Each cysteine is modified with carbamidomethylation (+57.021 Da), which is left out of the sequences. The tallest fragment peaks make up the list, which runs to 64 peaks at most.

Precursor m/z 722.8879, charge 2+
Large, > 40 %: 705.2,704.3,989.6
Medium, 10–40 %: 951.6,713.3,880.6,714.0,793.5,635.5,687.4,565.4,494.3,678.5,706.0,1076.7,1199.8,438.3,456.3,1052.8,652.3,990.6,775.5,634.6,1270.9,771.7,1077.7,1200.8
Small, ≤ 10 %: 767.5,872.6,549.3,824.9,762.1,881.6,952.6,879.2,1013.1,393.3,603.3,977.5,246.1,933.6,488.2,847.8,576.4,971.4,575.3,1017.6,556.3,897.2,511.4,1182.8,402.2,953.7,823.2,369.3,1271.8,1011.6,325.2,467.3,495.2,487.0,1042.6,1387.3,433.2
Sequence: no confident match
Neutral mass: 1443.761 Da

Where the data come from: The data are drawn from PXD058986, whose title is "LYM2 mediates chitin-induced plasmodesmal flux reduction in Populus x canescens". Organism(s): Populus tremula x Populus alba. Experimental condition: strain: INRA 717-1B4; material: leaf; extract: chitin bead affinity pull-down, SDS-PAGE gel slice in-gel tryptic digest. The protein sample was treated with trypsin for digestion. Data were collected on LTQ Orbitrap Velos. Fragment tolerance: 0.5 m/z.